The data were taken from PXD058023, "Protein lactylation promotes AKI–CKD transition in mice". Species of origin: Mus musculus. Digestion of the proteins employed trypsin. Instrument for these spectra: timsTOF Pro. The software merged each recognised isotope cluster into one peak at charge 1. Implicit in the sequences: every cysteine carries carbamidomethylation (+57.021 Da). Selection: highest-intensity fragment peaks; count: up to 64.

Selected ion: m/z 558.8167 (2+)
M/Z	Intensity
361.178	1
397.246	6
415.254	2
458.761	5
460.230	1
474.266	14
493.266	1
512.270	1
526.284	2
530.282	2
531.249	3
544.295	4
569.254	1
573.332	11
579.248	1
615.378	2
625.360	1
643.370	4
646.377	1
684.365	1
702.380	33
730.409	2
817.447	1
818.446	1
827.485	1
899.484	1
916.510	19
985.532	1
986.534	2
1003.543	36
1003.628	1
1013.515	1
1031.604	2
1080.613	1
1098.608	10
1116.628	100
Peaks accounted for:
- 1116.628: prec
- 1003.543: y8
- 702.380: y6
- 916.510: y7
- 474.266: y4
- 573.332: y5
- 397.246: b3-H2O
- 458.761: y7++
- 544.295: b4
- 643.370: b5
- 530.282: internal SK(hib)EV
- 415.254: b3
- 526.284: b4-H2O
- 361.178: y3
- 899.484: y7-NH3
- 827.485: b7
- 625.360: b5-H2O
- 493.266: y8-H2O++
- 985.532: y8-H2O
- 684.365: y6-H2O
First choice: ISK(hib)EVLADR (very likely)
Modified residues: hydroxyisobutyrylation on K3; Chemical formula: C48H85N13O17; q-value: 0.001; Protein match: Heterogeneous nuclear ribonucleoprotein U (Hnrnpu, Q8VEK3); Order not shown by the fragments: D8-R9